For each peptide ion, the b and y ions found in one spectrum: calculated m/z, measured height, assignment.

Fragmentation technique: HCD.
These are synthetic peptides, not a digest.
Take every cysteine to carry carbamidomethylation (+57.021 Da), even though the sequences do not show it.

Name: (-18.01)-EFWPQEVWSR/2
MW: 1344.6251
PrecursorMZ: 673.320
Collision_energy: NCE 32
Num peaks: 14
175.119 60 y1+
259.108 20 b2+
262.151 130 y2+
402.704 10 y6++
445.187 90 b3+
448.230 290 y3+
451.230 999 y7++
544.270 70 y8++
547.299 200 y4+
676.341 370 y5+
799.341 20 b6+
804.400 260 y6+
901.453 889 y7+
1087.532 10 y8+

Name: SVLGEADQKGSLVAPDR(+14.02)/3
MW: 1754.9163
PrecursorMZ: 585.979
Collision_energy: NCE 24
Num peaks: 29
187.108 280 b2+
189.135 20 y1+
236.629 20 y4++
286.164 20 y5++
300.192 90 b3+
342.706 10 y6++
357.213 30 b4+
401.214 150 y3+
472.251 210 y4+
478.780 20 y9++
486.256 30 b5+
493.251 10 b10++
536.767 20 b11++
542.809 50 y10++
557.293 10 b6+
571.320 160 y5+
593.309 30 b12++
600.323 80 y11++
635.841 210 y12++
642.843 20 b13++
684.404 30 y6+
700.362 160 y13++
728.873 899 y14++
771.436 20 y7+
785.415 999 y15++
828.457 40 y8+
985.495 20 b10+
1072.527 40 b11+
1185.611 30 b12+

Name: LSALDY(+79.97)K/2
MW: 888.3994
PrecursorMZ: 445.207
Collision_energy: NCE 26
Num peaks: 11
147.113 50 y1+
201.123 330 b2+
272.160 50 b3+
309.630 10 y4++
345.149 30 y5++
388.665 20 y6++
390.142 290 y2+
505.169 340 y3+
618.253 400 y4+
689.291 969 y5+
776.323 999 y6+

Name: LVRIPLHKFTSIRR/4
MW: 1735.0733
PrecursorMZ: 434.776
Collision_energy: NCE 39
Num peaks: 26
175.119 999 y1+
185.134 60 b3++
213.160 60 b2+
222.656 10 y3++
241.676 60 b4++
290.202 130 b5++
316.696 80 y5++
331.220 30 y2+
348.874 210 y8+++
369.261 679 b3+
390.230 509 y6++
418.919 20 y10+++
454.277 779 y7++
479.321 10 b8++
482.345 559 b4+
508.648 20 y12+++
522.807 310 y8++
531.336 60 y4+
541.670 70 y13+++
627.875 110 y10++
632.384 110 y5+
684.417 30 y11++
692.482 410 b6+
779.452 120 y6+
829.541 30 b7+
907.547 30 y7+

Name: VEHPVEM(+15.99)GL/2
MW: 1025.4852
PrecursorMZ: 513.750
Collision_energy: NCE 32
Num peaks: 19
132.102 529 y1+
189.123 669 y2+
229.118 110 b2+
281.653 20 b5++
336.159 150 y3+
346.174 130 b6++
366.177 999 b3+
419.692 250 b7++
448.203 50 b8++
463.230 170 b4+
465.201 30 y4+
562.298 300 b5+
564.270 50 y5+
661.323 80 y6+
691.341 739 b6+
798.381 20 y7+
838.376 300 b7+
895.398 440 b8+
927.424 20 y8+